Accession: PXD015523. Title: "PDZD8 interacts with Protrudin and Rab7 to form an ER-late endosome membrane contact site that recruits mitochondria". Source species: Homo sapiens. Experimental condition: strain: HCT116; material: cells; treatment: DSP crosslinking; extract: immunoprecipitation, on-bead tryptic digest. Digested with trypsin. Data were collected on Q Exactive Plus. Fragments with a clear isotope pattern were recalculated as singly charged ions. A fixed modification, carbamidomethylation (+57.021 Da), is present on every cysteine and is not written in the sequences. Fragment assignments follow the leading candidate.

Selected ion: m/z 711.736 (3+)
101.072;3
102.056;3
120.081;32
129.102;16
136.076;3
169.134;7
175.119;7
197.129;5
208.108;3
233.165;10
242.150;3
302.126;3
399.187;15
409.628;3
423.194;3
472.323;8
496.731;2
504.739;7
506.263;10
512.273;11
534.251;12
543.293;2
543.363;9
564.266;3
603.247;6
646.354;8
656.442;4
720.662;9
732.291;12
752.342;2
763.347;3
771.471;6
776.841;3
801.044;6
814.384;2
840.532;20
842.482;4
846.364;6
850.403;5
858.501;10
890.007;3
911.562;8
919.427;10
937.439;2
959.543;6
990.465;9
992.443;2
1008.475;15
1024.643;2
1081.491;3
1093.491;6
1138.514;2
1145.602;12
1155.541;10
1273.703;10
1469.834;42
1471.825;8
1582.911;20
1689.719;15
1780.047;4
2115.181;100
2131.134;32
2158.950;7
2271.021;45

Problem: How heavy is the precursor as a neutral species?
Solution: Subtract 1.00728 from the m/z and multiply the result by 3: 2132.186 Da.

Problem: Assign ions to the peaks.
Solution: 175.119 y1; 472.323 y4; 543.363 y5; 656.442 y6; 771.471 y7; 858.501 y8; 959.543 y9; 1145.602 y11; 1273.703 y12; 1469.834 y14; 1582.911 y15; 890.007 y17²⁺; 208.108 b2-H2O; 534.251 b5-NH3; 646.354 b6-H2O; 842.482 b8-H2O; 543.293 b10-H2O²⁺; 101.072 a1; 102.056 E immonium

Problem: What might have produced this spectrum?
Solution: QPEPVIPVKDATSDLAIIAR, probability 0.99

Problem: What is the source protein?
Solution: Pre-mRNA-splicing factor ATP-dependent RNA helicase PRP16 (DHX38, Q92620), residues 426 to 445.

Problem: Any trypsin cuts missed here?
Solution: It contains 1, located after K9.

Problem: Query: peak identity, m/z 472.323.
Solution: m/z 472.323 is due to y4, that is, the last 4 residues (IIAR), charge 1+.